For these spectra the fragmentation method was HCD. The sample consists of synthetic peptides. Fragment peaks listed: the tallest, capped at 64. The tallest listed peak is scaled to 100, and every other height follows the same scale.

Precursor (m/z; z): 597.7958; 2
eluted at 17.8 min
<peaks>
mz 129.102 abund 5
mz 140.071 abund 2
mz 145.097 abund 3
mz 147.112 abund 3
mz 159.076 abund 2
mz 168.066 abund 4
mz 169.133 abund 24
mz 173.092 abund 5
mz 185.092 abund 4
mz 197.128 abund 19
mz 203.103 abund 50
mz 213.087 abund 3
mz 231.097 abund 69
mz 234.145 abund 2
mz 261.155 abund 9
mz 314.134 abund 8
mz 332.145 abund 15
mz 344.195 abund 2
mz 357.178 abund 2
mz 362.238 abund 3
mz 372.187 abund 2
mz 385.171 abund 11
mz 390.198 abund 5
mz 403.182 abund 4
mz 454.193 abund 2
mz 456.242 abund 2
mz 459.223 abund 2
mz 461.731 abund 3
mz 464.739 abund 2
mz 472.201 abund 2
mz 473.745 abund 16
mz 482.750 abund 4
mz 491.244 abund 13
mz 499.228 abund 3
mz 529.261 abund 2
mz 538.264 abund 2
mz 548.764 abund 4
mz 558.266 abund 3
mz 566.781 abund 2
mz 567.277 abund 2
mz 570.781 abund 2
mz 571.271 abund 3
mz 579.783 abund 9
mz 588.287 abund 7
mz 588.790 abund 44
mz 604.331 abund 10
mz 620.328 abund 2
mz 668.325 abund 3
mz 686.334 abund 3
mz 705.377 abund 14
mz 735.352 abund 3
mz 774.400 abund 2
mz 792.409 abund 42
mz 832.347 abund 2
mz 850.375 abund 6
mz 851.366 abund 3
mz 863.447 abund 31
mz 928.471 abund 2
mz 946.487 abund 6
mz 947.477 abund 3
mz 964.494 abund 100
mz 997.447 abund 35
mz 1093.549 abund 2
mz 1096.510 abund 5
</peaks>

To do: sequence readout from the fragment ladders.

Charge 2+ and m/z 597.7958 put the neutral mass of the precursor at 1193.577 Da.

y ions read from the C-terminal end; the starting point is water plus a proton (19.018):
y1 147.112: +128.094 = K
y2 261.155: +114.043 = N
y3 390.198: +129.043 = E
y4 491.244: +101.046 = T
y5 604.331: +113.087 = L/I
y6 705.377: +101.046 = T
y7 792.409: +87.032 = S
y8 863.447: +71.038 = A
y9 964.494: +101.047 = T
Last y ion to whole peptide (MH+): 230.09 = perhaps E + T, or M + V (order unknown)

b ions in order from the N-terminus, measured from a proton (1.007):
b2 231.097: +230.090 = perhaps E + T, or M + V (order unknown)
b3 332.145: +101.048 = T
b4 403.182: +71.037 = A

These singly charged ions give only part of the sequence: {230.090}TASTLTENK. Leu and Ile weigh the same, so both are written L.

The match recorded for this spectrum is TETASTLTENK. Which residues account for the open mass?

- TE: calculated 230.090, observed 230.090
Peptide mass: 1193.578 Da (calculated).

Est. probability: 0.99
Assignments: 129.102 -> y1-H2O; 145.097 -> int(TA-CO); 147.112 -> y1; 159.076 -> int(AS); 173.092 -> int(TA); 203.103 -> a2; 213.087 -> b2-H2O; 231.097 -> b2; 261.155 -> y2; 314.134 -> b3-H2O; 332.145 -> b3; 372.187 -> y3-H2O; 385.171 -> b4-H2O; 390.198 -> y3; 403.182 -> b4; 472.201 -> b5-H2O; 473.745 -> y9-H2O^2; 482.750 -> y9^2; 491.244 -> y4; 538.264 -> y10-H2O^2; 588.790 -> parent-H2O^2; 604.331 -> y5; 686.334 -> b7-H2O; 705.377 -> y6; 774.400 -> y7-H2O; 792.409 -> y7; 863.447 -> y8; 946.487 -> y9-H2O; 964.494 -> y9